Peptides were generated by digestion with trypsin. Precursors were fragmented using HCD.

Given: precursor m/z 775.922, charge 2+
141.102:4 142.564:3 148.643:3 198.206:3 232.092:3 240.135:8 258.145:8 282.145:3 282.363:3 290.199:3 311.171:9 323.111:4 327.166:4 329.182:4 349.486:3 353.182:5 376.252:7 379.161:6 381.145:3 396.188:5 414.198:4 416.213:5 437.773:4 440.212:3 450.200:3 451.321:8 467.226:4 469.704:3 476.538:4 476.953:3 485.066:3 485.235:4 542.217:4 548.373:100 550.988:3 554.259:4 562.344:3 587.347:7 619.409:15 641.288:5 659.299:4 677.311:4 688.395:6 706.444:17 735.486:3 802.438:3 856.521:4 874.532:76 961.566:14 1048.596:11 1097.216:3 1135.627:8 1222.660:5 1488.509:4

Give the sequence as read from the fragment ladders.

The uncharged mass of the precursor at m/z 775.922 (2+) is 1549.829 Da.

From a start of water plus a proton (19.018), the y ions read from the C-terminal end:
y1 451.321: +432.303 = K(+304.21)
y2 548.373: +97.052 = P
y3 619.409: +71.036 = A
y4 706.444: +87.035 = S
y6 874.532: +168.088 = a gap that fits A + P (order open)
y7 961.566: +87.034 = S
y8 1048.596: +87.030 = S
y9 1135.627: +87.031 = S
y10 1222.660: +87.033 = S
MH+ - last y ion: 328.18 = residues left unassigned

b ions, from the N-terminus, starting at a proton (1.007):
b? 258.145: +257.138 = a gap that fits R + T (order open)
b? 329.182: +71.037 = A
b? 416.213: +87.031 = S
b? 677.311: +261.098 = a gap that fits C(+57.02) + T, or F + N, or M(+15.99) + N (order open)

From these steps alone: [257.138 Da]ASSSS[168.088 Da]SAPK(tmtpro).

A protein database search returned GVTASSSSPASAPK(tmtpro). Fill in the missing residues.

257.138 Da is GVT, whose residues add up to 257.138.
168.088 Da is PA, whose residues add up to 168.090.
Total: 1549.827 Da calculated, 1549.829 Da from the precursor.

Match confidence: 99%
Ion assignments:
y2+: 548.373
y6+: 874.532
y4+: 706.444
y3+: 619.409
y7+: 961.566
y8+: 1048.596
b4-H2O+: 311.171
b3-H2O+: 240.135
y1+: 451.321
y9+: 1135.627
b3+: 258.145
b5+: 416.213
y10+: 1222.660
y6-H2O+: 856.521
b8+: 677.311
internal-PASA: 327.166
b6-H2O+: 485.235
b4+: 329.182
b8-H2O+: 659.299